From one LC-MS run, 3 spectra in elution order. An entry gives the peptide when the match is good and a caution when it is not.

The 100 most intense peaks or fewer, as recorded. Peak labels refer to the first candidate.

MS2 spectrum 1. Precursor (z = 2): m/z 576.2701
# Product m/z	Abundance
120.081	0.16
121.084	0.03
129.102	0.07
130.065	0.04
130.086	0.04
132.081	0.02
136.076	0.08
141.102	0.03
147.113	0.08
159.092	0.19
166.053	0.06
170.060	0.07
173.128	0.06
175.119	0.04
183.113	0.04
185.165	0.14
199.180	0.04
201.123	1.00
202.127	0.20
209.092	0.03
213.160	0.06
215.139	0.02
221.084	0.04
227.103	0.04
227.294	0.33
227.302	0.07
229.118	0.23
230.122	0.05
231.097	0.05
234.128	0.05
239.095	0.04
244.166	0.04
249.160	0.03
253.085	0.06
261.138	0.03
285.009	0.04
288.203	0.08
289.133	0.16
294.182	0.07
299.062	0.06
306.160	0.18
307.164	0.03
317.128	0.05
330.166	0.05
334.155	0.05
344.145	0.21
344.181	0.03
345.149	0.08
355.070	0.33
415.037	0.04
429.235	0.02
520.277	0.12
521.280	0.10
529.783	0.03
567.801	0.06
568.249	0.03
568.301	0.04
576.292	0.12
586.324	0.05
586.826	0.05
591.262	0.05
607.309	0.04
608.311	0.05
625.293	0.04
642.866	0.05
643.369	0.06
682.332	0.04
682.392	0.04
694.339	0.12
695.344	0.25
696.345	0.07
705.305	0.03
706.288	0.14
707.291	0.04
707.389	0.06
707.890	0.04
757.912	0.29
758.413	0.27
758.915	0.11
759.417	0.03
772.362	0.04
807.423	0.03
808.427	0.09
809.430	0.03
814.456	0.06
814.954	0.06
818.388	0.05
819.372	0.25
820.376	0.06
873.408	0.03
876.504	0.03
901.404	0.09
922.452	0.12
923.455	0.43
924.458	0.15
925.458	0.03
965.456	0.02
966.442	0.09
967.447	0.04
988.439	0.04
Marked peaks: 147.113 y1 +K | 591.262 y5 | 705.305 y6 +N | 818.388 y7 +L | 965.456 y8 +F | 334.155 b2 +WF | 129.102 y1-H2O | 130.086 y1-NH3 | 306.160 a2 | 120.081 F immonium | 159.092 W immonium | 121.084 F immonium 13C | 307.164 a2 13C
Peptide call: WFLNGQ[+0.9840]EEK (tentative) / WFLN[+0.9840]GQEEK (doubtful)
Observed mass: 1150.526 Da

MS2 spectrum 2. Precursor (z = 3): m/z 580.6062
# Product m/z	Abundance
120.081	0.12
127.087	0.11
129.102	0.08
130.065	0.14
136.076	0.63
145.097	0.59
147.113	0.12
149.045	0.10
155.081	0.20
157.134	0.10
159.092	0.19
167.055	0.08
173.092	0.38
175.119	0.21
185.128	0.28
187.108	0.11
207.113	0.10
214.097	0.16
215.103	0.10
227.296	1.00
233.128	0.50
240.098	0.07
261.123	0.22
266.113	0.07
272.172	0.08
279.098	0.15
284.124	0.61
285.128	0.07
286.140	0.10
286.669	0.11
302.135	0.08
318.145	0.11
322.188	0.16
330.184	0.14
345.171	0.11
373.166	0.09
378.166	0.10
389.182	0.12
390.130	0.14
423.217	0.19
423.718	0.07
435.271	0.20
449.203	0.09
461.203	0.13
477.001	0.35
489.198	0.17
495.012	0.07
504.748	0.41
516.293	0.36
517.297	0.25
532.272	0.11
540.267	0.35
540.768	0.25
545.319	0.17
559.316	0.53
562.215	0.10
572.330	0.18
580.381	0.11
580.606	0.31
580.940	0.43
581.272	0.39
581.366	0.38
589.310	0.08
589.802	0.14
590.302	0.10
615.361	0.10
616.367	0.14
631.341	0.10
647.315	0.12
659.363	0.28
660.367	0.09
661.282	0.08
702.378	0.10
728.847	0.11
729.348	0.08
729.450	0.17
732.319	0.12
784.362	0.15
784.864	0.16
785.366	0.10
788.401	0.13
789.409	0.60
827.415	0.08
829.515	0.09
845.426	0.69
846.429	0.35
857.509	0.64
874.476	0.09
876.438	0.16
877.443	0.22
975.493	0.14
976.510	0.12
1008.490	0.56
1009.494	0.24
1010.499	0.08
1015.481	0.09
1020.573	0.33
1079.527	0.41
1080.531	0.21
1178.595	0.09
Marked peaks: 175.119 y1 +R | 322.188 y2 +F | 435.271 y3 +L | 572.330 y4 +H | 286.669 y4²⁺ | 659.363 y5 +S | 330.184 y5²⁺ | 788.401 y6 +E | 845.426 y7 +G | 423.217 y7²⁺ | 1008.490 y8 +Y | 504.748 y8²⁺ | 1079.527 y9 +A | 540.267 y9²⁺ | 1178.595 y10 +V | 589.802 y10²⁺ | 647.315 y11²⁺ +D | 728.847 y12²⁺ +Y | 784.362 y13²⁺ +E[-18.0106] | 173.092 b2 +TA | 284.124 b3 +E[-18.0106] | 562.215 b5 +YD | 661.282 b6 +V | 732.319 b7 +A | 827.415 y7-H2O | 155.081 b2-H2O | 266.113 b3-H2O | 145.097 a2 | 580.606 precursor³⁺ | 187.108 int(DV-CO) | 215.103 int(DV) | 279.098 int(YD) | 286.140 int(DVA) | 378.166 int(YDV) | 390.130 int(E[-18.0106]YD) | 449.203 int(YDVA) | 489.198 int(E[-18.0106]YDV) | 120.081 F immonium | 136.076 Y immonium | 285.128 b3 13C | 423.718 y7²⁺ 13C | 540.768 y9²⁺ 13C | 580.940 precursor³⁺ 13C | 581.272 precursor³⁺ 13C2 | 590.302 y10²⁺ 13C | 660.367 y5 13C | 729.348 y12²⁺ 13C | 784.864 y13²⁺ 13C | 785.366 y13²⁺ 13C2 | 846.429 y7 13C | 1009.494 y8 13C | 1010.499 y8 13C2 | 1080.531 y9 13C
Peptide call: TAE[-18.0106]YDVAYGESHLFR (fairly confident)
Bonds covered: 13 of 14; Protein match: Collagen alpha-1(VI) chain (COL6A1, P12109); Observed mass: 1738.797 Da

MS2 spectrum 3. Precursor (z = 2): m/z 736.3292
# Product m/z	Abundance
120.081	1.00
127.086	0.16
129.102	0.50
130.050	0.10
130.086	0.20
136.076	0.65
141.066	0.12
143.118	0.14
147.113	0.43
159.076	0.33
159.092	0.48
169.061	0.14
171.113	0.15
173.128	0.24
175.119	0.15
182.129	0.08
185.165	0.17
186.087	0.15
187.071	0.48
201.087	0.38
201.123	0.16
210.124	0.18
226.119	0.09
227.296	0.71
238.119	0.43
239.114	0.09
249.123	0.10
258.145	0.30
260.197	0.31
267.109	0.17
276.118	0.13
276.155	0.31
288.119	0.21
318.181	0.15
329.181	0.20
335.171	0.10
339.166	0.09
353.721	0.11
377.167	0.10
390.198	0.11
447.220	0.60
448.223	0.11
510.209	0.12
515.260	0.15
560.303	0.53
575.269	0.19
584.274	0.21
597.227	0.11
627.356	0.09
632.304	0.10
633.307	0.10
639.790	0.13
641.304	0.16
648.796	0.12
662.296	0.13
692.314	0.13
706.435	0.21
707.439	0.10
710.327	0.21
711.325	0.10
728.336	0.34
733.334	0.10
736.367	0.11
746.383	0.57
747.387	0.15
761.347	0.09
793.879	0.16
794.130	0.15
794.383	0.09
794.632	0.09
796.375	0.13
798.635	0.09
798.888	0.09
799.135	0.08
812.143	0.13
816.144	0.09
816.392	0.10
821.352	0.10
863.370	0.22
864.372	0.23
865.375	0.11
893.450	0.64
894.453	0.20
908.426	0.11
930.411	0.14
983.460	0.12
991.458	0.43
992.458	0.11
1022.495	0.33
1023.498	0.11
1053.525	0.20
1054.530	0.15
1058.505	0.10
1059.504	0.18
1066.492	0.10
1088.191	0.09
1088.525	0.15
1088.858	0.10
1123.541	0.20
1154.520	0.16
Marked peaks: 276.118 y3 +GEA | 377.167 y4 +T | 201.123 b2 +SL | 329.181 b3 +Q | 515.260 b4 +W | 662.296 b5 +M[+15.9949] | 733.334 b6 +A | 201.087 y2-H2O | 930.411 b9-H2O | 173.128 a2 | 120.081 F immonium | 159.092 W immonium
Peptide call: SLQWM[+15.9949]AGGTFTGEA (fairly confident)
Bonds covered: 7 of 13; Protein match: Collagen alpha-1(VI) chain (COL6A1, P12109); Observed mass: 1470.644 Da

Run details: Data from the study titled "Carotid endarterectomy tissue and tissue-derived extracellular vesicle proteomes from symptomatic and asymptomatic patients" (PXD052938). Sample origin: Homo sapiens. Tissue was pulverised and extracted in RIPA buffer. EVs were isolated by collagenase digestion, size exclusion chromatography and density gradient ultracentrifugation. Digestion used the PreOmics iST kit (Lys-C/trypsin). Label-free LC-MS/MS was run on an Orbitrap Exploris 480. Protease for the digest: trypsin. Instrument = Orbitrap Exploris 480; fragmentation = HCD.